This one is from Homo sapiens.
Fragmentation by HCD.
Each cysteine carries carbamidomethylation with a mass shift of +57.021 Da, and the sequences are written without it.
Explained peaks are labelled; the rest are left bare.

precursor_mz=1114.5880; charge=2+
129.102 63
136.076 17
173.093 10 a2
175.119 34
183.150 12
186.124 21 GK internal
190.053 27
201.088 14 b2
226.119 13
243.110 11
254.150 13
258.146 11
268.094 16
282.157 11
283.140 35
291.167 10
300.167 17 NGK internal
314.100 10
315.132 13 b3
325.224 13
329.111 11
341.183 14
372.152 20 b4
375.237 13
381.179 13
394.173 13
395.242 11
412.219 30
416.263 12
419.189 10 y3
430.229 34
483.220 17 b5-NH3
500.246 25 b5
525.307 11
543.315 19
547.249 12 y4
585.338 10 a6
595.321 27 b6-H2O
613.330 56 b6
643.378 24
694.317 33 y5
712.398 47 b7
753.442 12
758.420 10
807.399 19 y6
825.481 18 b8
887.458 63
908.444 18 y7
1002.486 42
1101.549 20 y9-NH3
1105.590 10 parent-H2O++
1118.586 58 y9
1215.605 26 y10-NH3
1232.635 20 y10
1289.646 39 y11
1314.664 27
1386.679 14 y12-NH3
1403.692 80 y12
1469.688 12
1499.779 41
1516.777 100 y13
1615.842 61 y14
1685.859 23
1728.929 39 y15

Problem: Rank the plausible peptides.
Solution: AENGKLVINGNPITIFQERD
Probability correct: 99%